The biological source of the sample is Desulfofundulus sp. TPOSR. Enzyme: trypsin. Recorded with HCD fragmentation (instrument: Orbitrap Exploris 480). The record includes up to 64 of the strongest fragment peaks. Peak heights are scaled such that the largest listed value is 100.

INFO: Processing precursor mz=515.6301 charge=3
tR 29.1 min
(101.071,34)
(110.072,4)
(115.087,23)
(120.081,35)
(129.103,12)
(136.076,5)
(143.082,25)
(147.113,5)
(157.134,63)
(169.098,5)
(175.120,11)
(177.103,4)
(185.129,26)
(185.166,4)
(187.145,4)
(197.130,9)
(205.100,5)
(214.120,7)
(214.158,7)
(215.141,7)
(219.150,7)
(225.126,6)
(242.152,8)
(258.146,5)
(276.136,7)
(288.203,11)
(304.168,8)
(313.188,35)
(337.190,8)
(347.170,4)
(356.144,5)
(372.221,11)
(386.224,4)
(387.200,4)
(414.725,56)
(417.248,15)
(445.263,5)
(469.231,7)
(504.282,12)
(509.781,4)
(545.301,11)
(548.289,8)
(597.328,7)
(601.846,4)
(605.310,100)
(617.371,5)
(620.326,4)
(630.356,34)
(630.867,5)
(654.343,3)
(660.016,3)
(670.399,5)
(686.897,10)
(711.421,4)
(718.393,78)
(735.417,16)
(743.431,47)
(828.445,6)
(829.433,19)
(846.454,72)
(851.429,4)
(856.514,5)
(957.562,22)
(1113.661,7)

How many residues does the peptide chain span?
A total of 15 residues.

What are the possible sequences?
1. AAAAFGVTIPEELKK - near certain

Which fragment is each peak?
147.113 -> y1; 743.431 -> y6; 372.221 -> y6 2+; 856.514 -> y7; 957.562 -> y8; 1113.661 -> y10; 630.867 -> y11 2+; 143.082 -> b2; 214.120 -> b3; 129.103 -> y1-H2O; 115.087 -> a2; 120.081 -> immonium F
Apparently also in the isolation window: AIQLGMELR, charge 2, m/z 515.79; its peaks: 175.120 -> y1; 185.129 -> b2; 288.203 -> y2; 313.188 -> b3; 417.248 -> y3; 548.289 -> y4; 605.310 -> y5; 718.393 -> y6; 846.454 -> y7